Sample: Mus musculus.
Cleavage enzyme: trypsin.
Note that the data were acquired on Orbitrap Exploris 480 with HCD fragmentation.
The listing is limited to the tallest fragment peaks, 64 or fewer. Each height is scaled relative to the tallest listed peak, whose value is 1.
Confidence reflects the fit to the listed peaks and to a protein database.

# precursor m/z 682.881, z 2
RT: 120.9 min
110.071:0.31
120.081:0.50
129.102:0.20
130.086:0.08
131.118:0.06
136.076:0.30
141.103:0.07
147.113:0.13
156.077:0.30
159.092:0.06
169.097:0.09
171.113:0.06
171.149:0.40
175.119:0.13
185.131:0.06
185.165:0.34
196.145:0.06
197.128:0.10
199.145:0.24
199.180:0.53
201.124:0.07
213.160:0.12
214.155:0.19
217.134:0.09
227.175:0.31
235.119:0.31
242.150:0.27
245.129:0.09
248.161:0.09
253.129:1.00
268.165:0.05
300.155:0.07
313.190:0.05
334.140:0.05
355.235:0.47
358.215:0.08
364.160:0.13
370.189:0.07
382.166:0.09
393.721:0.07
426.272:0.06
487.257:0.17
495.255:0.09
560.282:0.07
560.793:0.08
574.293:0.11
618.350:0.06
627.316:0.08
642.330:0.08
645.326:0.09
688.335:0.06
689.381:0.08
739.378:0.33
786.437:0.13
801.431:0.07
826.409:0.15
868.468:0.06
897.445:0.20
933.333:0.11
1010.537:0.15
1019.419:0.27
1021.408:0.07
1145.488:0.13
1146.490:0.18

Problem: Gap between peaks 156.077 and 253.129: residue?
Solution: With a residue mass of 97.053, proline (P) matches the gap of 97.052.

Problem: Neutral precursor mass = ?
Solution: 1363.747 Da, from (m/z − 1.00728) × 2.

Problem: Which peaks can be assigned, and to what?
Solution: 253.129 -> y2, 199.180 -> a2, 120.081 -> Imm-F, 355.235 -> b3, 739.378 -> y6, 110.071 -> Imm-H, 227.175 -> b2, 235.119 -> y2-H2O, 156.077 -> y1, 242.150 -> int. LQ, 897.445 -> y8, 214.155 -> int. LQ-CO, 487.257 -> int. PFLE, 1010.537 -> y9, 826.409 -> y7, 364.160 -> y3-H2O, 495.255 -> y4, 245.129 -> int. PF, 217.134 -> int. PF-CO, 358.215 -> int. PFL, 560.793 -> y10-H2O(2+), 642.330 -> y5, 370.189 -> y6(2+), 426.272 -> int. LQIA

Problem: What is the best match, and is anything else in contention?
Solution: LLQIASPFLEPH, 0.99

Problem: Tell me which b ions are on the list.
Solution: b2 and b3.